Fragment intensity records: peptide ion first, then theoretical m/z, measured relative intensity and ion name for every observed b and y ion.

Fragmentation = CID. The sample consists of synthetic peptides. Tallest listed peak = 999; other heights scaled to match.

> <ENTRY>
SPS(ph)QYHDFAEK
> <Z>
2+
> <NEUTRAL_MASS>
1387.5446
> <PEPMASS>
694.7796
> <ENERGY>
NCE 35
#mz  RA  annotation
276.1554  20  y2
347.1925  40  y3
480.1490  20  b4
494.2609  140  y4
519.2380  270  y8++
521.6870  20  b8++
602.7372  999  y9++
609.2878  80  y5
621.7268  20  b10++
643.2123  20  b5
651.2635  40  y10++
746.3468  90  y6
780.2712  20  b6
895.2982  50  b7
909.4101  60  y7
1037.4686  180  y8
1042.3666  20  b8
1113.4037  20  b9
1204.4670  10  y9
1242.4463  40  b10

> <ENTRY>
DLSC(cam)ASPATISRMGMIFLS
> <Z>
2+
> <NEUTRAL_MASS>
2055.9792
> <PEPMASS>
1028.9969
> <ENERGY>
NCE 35
#mz  RA  annotation
366.2024  30  y3
479.2864  20  y4
547.2181  30  b5
610.3269  20  y5
628.3305  10  y11++
630.3061  10  b12++
634.2501  30  b6
667.3484  20  y6
695.8263  20  b13++
712.3754  20  y13++
724.3370  40  b14++
731.3029  20  b7
755.8915  20  y14++
789.8573  170  b15++
791.4100  50  y15++
798.3889  50  y7
802.3400  40  b8
846.3993  220  b16++
871.4254  40  y16++
903.3876  50  b9
914.9413  60  y17++
919.9335  729  b17++
954.4899  160  y8
971.4834  120  y18++
976.4756  999  b18++
1016.4717  50  b10
1041.5220  190  y9
1103.5038  30  b11
1154.6061  60  y10
1255.6537  90  y11
1259.6049  90  b12
1326.6908  20  y12
1390.6454  100  b13
1423.7437  200  y13
1447.6669  50  b14
1510.7756  70  y14
1578.7073  90  b15
1581.8127  20  y15
1691.7914  210  b16

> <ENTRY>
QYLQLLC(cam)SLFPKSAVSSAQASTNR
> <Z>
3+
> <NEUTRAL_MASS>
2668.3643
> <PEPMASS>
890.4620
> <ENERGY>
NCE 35
#mz  RA  annotation
274.6430  30  y5++
289.1619  20  y2
292.1292  20  b2
374.1908  30  y7++
390.2096  40  y3
405.2133  60  b3
417.7068  30  y8++
461.2229  20  y9++
477.2416  160  y4
533.2719  90  b4
546.2756  30  y11++
548.2787  190  y5
589.7916  30  y12++
646.3559  40  b5
653.8391  60  y13++
676.3373  300  y6
702.3655  999  y14++
746.4050  30  b12++
747.3744  260  y7
759.4399  190  b6
775.8997  829  y15++
789.9211  120  b13++
825.4396  200  b14++
832.4418  110  y16++
834.4064  280  y8
874.9738  140  b15++
875.9578  280  y17++
918.4899  30  b16++
919.4706  60  b7
921.4385  480  y9
955.9731  719  y18++
962.0059  70  b17++
997.5244  90  b18++
1006.5026  70  b8
1012.5151  549  y19++
1020.5068  250  y10
1061.5537  160  b19++
1069.0571  480  y20++
1091.5439  140  y11
1097.0723  80  b20++
1119.5867  190  b9
1133.0864  430  y21++
1140.5883  80  b21++
1178.5760  140  y12
1189.6284  519  y22++
1191.1121  70  b22++
1248.1335  400  b23++
1266.6552  140  b10
1271.1602  30  y23++
1306.6710  10  y13
1363.7079  20  b11
1403.7238  90  y14
1550.7921  30  y15

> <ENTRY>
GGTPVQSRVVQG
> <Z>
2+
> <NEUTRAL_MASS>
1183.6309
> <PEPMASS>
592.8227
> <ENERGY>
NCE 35
#mz  RA  annotation
204.0979  149  y2
216.0979  11  b3
303.1663  80  y3
402.2347  23  y4
412.2191  57  b5
441.7432  11  b9++
485.2774  999  y9++
491.2774  149  b10++
535.8013  138  y10++
540.2776  92  b6
555.3067  792  b11++
558.3358  57  y5
564.3120  230  y11++
627.3097  34  b7
645.3679  115  y6
773.4265  161  y7
783.4108  92  b8
872.4948  46  y8
882.4792  218  b9
969.5476  80  y9
981.5476  723  b10

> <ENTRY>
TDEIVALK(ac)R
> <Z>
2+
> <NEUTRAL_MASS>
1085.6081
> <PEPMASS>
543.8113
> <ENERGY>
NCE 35
#mz  RA  annotation
175.1190  150  y1
217.0819  120  b2
345.2245  300  y2
346.1245  300  b3
435.7740  90  y7++
456.7555  160  b8++
458.3085  450  y3
459.2086  669  b4
493.2875  80  y8++
529.3456  999  y4
558.2770  350  b5
628.4141  999  y5
629.3141  420  b6
741.4981  220  y6
742.3981  220  b7
870.5407  200  y7
912.5037  200  b8

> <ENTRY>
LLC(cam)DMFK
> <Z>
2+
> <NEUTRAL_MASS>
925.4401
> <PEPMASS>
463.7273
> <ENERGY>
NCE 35
#mz  RA  annotation
227.1754  190  b2
294.1812  20  y2
350.6433  30  y5++
387.2061  30  b3
407.1853  20  y6++
425.2217  30  y3
502.2330  20  b4
540.2487  60  y4
700.2793  999  y5
780.3419  20  b6
813.3633  90  y6

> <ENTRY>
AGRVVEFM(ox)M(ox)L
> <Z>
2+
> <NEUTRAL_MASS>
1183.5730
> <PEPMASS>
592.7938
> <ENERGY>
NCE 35
#mz  RA  annotation
279.1373  270  y2
285.1670  60  b3
384.2354  100  b4
426.1727  400  y3
453.7287  150  b8++
483.3038  959  b5
527.2465  999  b9++
528.7645  70  y8++
557.2752  70  y9++
573.2411  709  y4
612.3464  679  b6
702.2837  420  y5
759.4148  519  b7
801.3521  90  y6
900.4205  70  y7
906.4502  609  b8
1053.4856  30  b9

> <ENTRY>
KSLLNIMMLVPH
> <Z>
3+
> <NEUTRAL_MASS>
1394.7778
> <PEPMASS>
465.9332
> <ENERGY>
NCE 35
#mz  RA  annotation
156.0768  80  y1
233.1446  70  y4++
253.1295  519  y2
298.6649  270  y5++
329.2183  10  b3
335.2183  120  b6++
352.1979  350  y3
364.1851  280  y6++
400.7386  410  b7++
420.7271  50  y7++
442.3024  70  b4
477.7486  10  y8++
522.8008  310  b9++
556.3453  150  b5
572.3351  90  b10++
596.3225  999  y5
620.8615  10  b11++
634.3487  10  y11++
669.4294  669  b6
727.3630  130  y6
800.4698  250  b7
931.5104  80  b8

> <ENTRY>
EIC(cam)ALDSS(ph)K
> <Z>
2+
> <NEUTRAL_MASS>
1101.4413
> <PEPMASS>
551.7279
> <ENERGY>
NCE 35
#mz  RA  annotation
243.1339  80  b2
258.5887  40  y4++
314.1112  10  y2
350.6493  10  y6++
401.1432  330  y3
403.1646  50  b3
430.6646  899  y7++
474.2017  20  b4
487.2067  160  y8++
516.1701  999  y4
587.2858  40  b5
629.2542  579  y5
700.2913  490  y6
702.3127  40  b6
789.3447  30  b7
860.3220  220  y7
956.3431  30  b8
973.4060  10  y8

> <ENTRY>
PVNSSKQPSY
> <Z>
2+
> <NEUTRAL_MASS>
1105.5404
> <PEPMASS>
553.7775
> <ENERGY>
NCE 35
#mz  RA  annotation
182.0812  70  y1
197.1284  250  b2
269.1132  90  y2
311.1714  200  b3
311.6634  30  y5++
355.1794  20  y6++
366.1660  619  y3
371.1981  20  b7++
398.2034  130  b4
419.7245  120  b8++
455.7169  50  y8++
463.2405  490  b9++
485.2354  70  b5
494.2245  90  y4
505.2511  30  y9++
613.3304  130  b6
622.3195  150  y5
709.3515  220  y6
741.3890  609  b7
796.3835  250  y7
838.4418  30  b8
910.4265  999  y8
925.4738  100  b9
1009.4949  70  y9